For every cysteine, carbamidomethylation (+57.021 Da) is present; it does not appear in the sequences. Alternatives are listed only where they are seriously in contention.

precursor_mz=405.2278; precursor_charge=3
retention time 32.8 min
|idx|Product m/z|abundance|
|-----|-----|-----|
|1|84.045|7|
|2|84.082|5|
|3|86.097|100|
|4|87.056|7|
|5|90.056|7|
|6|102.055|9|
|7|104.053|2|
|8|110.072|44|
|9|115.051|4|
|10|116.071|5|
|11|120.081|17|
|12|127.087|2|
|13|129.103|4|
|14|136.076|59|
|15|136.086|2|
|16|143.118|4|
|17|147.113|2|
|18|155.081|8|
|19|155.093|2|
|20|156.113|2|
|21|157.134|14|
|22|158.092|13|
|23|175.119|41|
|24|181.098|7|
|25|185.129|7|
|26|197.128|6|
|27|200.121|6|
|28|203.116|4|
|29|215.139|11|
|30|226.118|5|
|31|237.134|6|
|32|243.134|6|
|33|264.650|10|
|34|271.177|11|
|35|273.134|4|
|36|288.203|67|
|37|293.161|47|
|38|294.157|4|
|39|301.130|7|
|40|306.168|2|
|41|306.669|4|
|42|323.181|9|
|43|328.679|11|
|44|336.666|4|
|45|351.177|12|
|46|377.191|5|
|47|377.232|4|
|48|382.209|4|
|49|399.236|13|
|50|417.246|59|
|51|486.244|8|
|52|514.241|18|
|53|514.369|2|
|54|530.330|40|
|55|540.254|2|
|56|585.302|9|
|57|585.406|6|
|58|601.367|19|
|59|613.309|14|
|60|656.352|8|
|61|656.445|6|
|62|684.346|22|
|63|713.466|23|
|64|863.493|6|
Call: GGVHYVALELR - 0.99
Modified residues: none
Precursor error: +0.1 ppm
Intensity explained: 74%
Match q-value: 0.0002
Protein: Uncharacterized protein (MXAN_1365, Q1DCK1)
Order not shown by the fragments: V3-H4
Interpreted peaks: y(1) = 175.119; y(2) = 288.203; y(3) = 417.246; y(4) = 530.330; y(5) = 601.367; y(7) = 863.493; b(2) = 115.051; b(4) = 351.177; b(5) = 514.241; b(6) = 613.309; b(7) = 684.346; y(1)-NH3 = 158.092; y(2)-NH3 = 271.177; y(3)-H2O = 399.236; y(3)-H2O(2+) = 200.121; a(2) = 87.056; a(4) = 323.181; a(5) = 486.244; a(7) = 656.352; int AL-CO = 157.134; int AL = 185.129; int LE-CO = 215.139; int VH = 237.134; int LE = 243.134; int HY-CO = 273.134; int GVH = 294.157; int HY = 301.130; immonium E-H2O = 84.045; immonium L/I = 86.097; immonium E = 102.055; immonium H = 110.072; immonium Y = 136.076

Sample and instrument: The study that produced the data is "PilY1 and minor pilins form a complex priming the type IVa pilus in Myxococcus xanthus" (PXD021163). Sample origin: Myxococcus xanthus DK 1622. Sample conditions: strain: DK1622 derivative. The digestion used trypsin. MS instrument: Q Exactive.